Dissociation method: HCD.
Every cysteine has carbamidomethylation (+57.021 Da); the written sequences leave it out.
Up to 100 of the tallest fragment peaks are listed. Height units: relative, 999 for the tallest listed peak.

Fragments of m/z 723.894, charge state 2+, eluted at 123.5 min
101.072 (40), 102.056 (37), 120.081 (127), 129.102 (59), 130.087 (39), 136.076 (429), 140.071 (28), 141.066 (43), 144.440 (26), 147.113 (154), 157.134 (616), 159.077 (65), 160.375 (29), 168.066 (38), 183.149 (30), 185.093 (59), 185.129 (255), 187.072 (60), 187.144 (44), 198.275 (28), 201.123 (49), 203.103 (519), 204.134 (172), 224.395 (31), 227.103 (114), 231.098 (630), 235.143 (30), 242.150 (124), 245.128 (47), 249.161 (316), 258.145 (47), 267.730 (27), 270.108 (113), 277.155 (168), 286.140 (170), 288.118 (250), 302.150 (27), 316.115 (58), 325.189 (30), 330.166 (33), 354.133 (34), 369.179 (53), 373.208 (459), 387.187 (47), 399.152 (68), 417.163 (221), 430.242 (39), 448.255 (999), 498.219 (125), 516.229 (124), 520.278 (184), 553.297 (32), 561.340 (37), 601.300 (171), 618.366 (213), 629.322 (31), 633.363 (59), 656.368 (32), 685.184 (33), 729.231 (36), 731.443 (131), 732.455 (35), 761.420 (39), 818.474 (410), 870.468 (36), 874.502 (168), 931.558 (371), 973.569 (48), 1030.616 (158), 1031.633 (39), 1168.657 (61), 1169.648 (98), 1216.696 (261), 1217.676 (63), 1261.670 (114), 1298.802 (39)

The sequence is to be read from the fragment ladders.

The precursor m/z of 723.894 at charge 2+ translates to a neutral mass of 1445.773 Da.

With water plus a proton (19.018) as the starting point, the y ladder from the C-terminus reads:
y1 147.113: +128.095 = K
y2 204.134: +57.021 = G
y4 448.255: +244.121 = perhaps F + P, or L/I + M (order unknown)
y5 561.340: +113.085 = L/I
y6 618.366: +57.026 = G
y7 731.443: +113.077 = L/I
y8 818.474: +87.031 = S
y9 931.558: +113.084 = L/I
y10 1030.616: +99.058 = V
y? 1216.696: +186.080 = perhaps W, or A + D, or E + G (order unknown)
From the last y ion to the whole peptide (MH+): 230.08 = perhaps E + T (order unknown)

Reading from the N-terminal end, the b series starts at a proton (1.007):
b2 231.098: +230.091 = perhaps E + T, or M + V (order unknown)
b3 288.118: +57.020 = G
b4 417.163: +129.045 = E
b5 516.229: +99.066 = V
b6 629.322: +113.093 = L/I

Together the steps give [gap 230.091]GEVLSLGL[gap 244.121]GK, with each open stretch written as its mass. Mass does not tell L from I, so L stands for either.

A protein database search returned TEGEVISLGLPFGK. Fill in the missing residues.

- TE: calculated 230.090, observed 230.091
- PF: calculated 244.121, observed 244.121
Total: 1445.777 Da calculated, 1445.773 Da from the precursor.

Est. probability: 99%
Assignments: 102.056 is imm. E | 120.081 is imm. F | 129.102 is y1-H2O+ | 130.087 is y1-NH3+ | 147.113 is y1+ | 159.077 is int(EG-CO) | 187.072 is int(EG) | 201.123 is int(IS) | 203.103 is a2+ | 204.134 is y2+ | 231.098 is b2+ | 245.128 is int(PF) | 258.145 is int(SLG) | 270.108 is b3-H2O+ | 286.140 is int(GEV) | 288.118 is b3+ | 302.150 is int(PFG) | 316.115 is int(EGE) | 399.152 is b4-H2O+ | 417.163 is b4+ | 430.242 is y4-H2O+ | 448.255 is y4+ | 498.219 is b5-H2O+ | 516.229 is b5+ | 561.340 is y5+ | 618.366 is y6+ | 629.322 is b6+ | 731.443 is y7+ | 818.474 is y8+ | 931.558 is y9+ | 1030.616 is y10+ | 1216.696 is y12+